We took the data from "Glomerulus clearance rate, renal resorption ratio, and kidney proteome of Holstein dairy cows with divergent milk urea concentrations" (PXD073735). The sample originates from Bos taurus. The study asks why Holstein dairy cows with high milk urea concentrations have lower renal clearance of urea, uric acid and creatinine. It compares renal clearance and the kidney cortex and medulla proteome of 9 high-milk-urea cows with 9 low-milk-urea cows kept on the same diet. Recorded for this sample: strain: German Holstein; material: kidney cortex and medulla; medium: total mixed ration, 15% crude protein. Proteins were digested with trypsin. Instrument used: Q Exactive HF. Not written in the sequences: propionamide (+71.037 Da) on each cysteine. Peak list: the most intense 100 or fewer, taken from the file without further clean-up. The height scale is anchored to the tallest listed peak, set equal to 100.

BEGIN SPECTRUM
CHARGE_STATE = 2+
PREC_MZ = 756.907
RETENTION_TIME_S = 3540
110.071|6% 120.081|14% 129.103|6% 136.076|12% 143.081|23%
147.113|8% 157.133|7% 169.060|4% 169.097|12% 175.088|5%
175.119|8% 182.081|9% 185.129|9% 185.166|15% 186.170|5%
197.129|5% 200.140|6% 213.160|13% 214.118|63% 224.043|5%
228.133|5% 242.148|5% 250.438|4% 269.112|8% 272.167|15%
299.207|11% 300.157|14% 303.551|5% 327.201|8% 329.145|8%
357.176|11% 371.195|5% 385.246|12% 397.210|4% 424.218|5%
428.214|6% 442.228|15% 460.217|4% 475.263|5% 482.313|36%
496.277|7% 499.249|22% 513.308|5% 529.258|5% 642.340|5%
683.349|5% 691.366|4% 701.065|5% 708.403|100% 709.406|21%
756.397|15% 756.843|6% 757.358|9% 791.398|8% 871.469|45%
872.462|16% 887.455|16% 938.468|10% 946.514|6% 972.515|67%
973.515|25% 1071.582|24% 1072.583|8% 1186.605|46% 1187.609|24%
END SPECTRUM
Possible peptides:
  AAALDVTYPEPLPR, 99%
Elemental formula: C69H109N17O21
Explained intensity: 65%
Backbone bonds with an ion: 10 of 13
Order not shown by the fragments: P9-E10, P11-L12
Assigned peaks: y1 at 175.119, y2 at 272.167, y4 at 482.313, y6 at 708.403, y7 at 871.469, y8 at 972.515, y9 at 1071.582, y10 at 1186.605, b2 at 143.081, b3 at 214.118, b4 at 327.201, b5 at 442.228, b7 at 642.340, y6-NH3 at 691.366, b5-H2O at 424.218, a4 at 299.207, internal-AL-CO at 157.133, internal-AL at 185.129, internal-ALD at 300.157, internal-AALD at 371.195, Y immonium at 136.076, y6 iso1 at 709.406, y8 iso1 at 973.515, y9 iso1 at 1072.583, y10 iso1 at 1187.609